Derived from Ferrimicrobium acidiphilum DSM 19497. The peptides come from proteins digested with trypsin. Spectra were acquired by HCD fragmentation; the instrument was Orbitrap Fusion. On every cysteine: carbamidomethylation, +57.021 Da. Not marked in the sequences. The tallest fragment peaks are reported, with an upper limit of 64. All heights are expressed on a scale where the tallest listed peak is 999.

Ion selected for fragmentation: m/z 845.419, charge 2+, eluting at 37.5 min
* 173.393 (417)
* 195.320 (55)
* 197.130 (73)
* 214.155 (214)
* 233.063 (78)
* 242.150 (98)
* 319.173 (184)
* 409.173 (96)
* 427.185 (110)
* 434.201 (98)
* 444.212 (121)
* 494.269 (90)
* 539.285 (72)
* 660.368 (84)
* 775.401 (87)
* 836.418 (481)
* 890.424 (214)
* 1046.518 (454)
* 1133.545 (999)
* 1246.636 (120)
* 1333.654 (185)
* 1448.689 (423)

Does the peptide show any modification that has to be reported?
No modification to report.

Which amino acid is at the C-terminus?
Arginine (R)

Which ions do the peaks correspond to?
319.173 y3+ +GSR, 434.201 y4+ +D, 660.368 y6+ +LL, 775.401 y7+ +D, 890.424 y8+ +D, 1046.518 y10+ +GV, 1133.545 y11+ +S, 1246.636 y12+ +I, 1333.654 y13+ +S, 1448.689 y14+ +D, 242.150 b2+ +QI, 444.212 b4+ +DS, 427.185 b4-NH3+, 539.285 b5-H2O+, 214.155 a2+, 836.418 prec-H2O++

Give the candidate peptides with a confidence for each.
QIDSISGVDDLLDGSR 99%

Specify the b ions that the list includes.
b2 and b4.

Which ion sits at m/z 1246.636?
The ion y12+ gives the peak at m/z 1246.636; it corresponds to the last 12 residues (ISGVDDLLDGSR), charge 1+.

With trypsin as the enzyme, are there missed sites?
Zero missed sites.